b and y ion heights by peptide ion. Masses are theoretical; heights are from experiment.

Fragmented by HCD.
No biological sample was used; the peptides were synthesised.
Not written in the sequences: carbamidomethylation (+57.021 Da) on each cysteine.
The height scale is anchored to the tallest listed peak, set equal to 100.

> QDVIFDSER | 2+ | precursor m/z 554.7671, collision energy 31
175.119	10	y1
244.093	21	b2
304.162	1	y2
327.148	1	y5^2+
343.161	18	b3
383.690	2	y6^2+
391.194	31	y3
456.245	2	b4
506.221	31	y4
653.289	100	y5
766.373	54	y6
865.441	30	y7
980.468	10	y8

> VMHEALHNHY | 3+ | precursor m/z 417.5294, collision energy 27
182.081	12	y1
231.116	5	b2
285.625	7	y4^2+
319.140	12	y2
342.167	2	y5^2+
368.175	5	b3
377.685	3	y6^2+
409.703	2	b7^2+
433.183	14	y3
442.206	7	y7^2+
466.724	2	b8^2+
497.218	3	b4
510.736	100	y8^2+
535.253	3	b9^2+
568.255	11	b5
570.242	12	y4
576.256	42	y9^2+
681.339	3	b6
683.326	5	y5
754.363	15	y6
883.406	16	y7
932.441	2	b8
1020.465	2	y8

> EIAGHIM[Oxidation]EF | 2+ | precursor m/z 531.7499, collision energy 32
166.086	100	y1
243.134	17	b2
295.129	6	y2
384.689	2	b7^2+
442.164	10	y3
508.251	14	b5
555.248	6	y4
621.336	12	b6
692.307	12	y5
749.329	18	y6
768.371	17	b7
820.366	80	y7
897.413	15	b8
933.450	5	y8